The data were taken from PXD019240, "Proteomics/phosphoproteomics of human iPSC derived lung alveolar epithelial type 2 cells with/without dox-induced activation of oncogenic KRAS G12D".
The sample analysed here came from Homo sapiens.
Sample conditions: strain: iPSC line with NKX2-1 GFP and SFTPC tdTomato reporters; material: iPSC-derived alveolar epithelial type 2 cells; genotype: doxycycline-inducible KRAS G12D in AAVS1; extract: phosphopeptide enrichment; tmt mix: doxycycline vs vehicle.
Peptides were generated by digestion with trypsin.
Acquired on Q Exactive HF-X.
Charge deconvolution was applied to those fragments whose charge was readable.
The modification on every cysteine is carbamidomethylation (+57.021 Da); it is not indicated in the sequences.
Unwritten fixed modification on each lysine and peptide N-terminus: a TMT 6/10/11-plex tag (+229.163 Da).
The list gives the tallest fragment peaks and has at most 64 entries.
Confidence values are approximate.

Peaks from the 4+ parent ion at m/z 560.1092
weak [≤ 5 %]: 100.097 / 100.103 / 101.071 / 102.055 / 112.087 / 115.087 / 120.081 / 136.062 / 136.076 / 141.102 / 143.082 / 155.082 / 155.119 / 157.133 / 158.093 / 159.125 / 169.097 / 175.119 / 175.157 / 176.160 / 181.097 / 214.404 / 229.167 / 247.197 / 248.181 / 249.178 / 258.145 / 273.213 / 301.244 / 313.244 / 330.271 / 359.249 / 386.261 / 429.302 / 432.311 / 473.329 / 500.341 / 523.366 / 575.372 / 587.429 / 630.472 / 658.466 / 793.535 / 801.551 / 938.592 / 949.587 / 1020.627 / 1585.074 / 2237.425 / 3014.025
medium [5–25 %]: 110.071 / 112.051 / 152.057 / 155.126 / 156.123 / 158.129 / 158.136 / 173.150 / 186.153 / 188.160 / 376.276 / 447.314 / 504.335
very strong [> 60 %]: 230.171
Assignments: [(376.276, "y1 +K"), (447.314, "y2 +A"), (575.372, "y3 +Q"), (587.429, "b1 +K"), (658.466, "b2 +A"), (949.587, "b4 +YQ"), (1020.627, "b5 +A"), (359.249, "y1-NH3"), (429.302, "y2-H2O"), (630.472, "a2"), (793.535, "a3"), (2237.425, "prec"), (101.071, "imm. Q"), (136.076, "imm. Y"), (230.171, "cleaved tag")]
Likeliest peptide: KAYQALKATQAK (high)
Molecular formula: C91[13C]16H181N21[15N]4O25
Matched intensity: 47%
Protein: Ribosomal protein uL30-like (RPL7L1, Q6DKI1)
Location: 30-41
Observed mass: 2236.408 Da
Residues the ladder does not order: Y3-Q4, L6-T9